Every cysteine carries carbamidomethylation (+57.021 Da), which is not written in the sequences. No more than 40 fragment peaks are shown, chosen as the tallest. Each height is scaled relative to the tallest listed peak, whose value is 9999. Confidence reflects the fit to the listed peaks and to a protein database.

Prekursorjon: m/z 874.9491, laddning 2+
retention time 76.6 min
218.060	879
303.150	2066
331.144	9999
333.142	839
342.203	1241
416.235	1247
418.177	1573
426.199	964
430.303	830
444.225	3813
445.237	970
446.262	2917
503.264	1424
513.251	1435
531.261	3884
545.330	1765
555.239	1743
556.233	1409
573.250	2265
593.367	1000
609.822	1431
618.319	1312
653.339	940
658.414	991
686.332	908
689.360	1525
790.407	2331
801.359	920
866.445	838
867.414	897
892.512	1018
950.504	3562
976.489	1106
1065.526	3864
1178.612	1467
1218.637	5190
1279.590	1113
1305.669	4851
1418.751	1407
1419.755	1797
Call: CGIISPNDSFLVLEGK (confident, 99%)
Molecular formula: C77H125N19O25S
Theoretical neutral mass: 1747.8815 Da
Error: +1.2 ppm
Intensity explained: 61%
Cleavages seen: 8 of 15
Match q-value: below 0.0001
Peak labels:
- 446.262: y4+
- 545.330: y5+
- 658.414: y6+
- 892.512: y8+
- 1218.637: y11+
- 609.822: y11++
- 1305.669: y12+
- 653.339: y12++
- 1418.751: y13+
- 218.060: b2+
- 331.144: b3+
- 444.225: b4+
- 531.261: b5+
- 513.251: b5-H2O+
- 303.150: a3+
- 416.235: a4+
- 503.264: a5+
- 342.203: internal VLE
- 1419.755: y13+ isotope

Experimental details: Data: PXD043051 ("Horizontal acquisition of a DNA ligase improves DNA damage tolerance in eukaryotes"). The sample is from Adineta vaga. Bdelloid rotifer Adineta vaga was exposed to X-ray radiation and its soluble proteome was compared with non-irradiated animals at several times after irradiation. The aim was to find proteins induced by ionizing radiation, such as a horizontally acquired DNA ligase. Sample details: material: whole animal soluble protein extract. Peptides were produced with trypsin as the protease. Data acquired on timsTOF Pro.